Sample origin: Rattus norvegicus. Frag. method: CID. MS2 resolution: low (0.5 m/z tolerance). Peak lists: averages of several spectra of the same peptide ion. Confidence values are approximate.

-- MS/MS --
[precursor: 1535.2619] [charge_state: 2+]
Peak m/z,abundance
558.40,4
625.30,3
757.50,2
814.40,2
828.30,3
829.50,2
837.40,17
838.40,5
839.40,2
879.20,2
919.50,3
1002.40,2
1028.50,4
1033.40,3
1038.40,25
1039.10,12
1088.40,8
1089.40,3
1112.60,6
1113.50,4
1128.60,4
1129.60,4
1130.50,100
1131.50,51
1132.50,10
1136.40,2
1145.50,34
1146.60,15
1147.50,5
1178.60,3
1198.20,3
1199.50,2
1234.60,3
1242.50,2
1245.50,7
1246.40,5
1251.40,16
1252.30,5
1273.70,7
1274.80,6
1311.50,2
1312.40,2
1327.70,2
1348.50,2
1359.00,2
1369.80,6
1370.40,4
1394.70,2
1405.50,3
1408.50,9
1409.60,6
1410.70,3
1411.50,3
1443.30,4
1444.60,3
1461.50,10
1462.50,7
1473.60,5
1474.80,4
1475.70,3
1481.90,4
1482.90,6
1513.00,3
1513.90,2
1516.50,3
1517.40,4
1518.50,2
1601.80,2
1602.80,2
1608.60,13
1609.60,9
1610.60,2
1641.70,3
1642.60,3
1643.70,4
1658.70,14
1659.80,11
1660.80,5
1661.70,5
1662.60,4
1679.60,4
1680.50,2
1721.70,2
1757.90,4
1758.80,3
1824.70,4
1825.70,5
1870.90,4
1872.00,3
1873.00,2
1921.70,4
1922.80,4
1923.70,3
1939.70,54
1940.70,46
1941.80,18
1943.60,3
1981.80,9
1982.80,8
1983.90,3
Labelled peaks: y7 at 837.40; y9 at 1033.40; y10 at 1130.50; y11 at 1245.50; y12 at 1408.50; y14 at 1608.60; y15 at 1721.70; y17 at 1981.80; b10 at 1088.40; b12 at 1348.50; b13 at 1461.50; b15 at 1661.70; b16 at 1824.70; b17 at 1939.70; b13-NH3 at 1444.60; b15-H2O at 1643.70; b17-H2O at 1921.70; y7 13C at 838.40; b10 13C at 1089.40; y10 13C at 1131.50; y11 13C at 1246.40; y12 13C at 1409.60; b13 13C at 1462.50; y14 13C at 1609.60; b15 13C at 1662.60; b16 13C at 1825.70; b17 13C at 1940.70; y17 13C at 1982.80
Call: LFAPTLSQDDPYLSIYDPPVPDFTVMK
Confidence in the match: 90%
PTMs: none; Calculated monoisotopic mass: 3068.5093 Da; Protein match: Mannose-6-phosphate isomerase (Mpi, Q68FX1); Species: Rattus norvegicus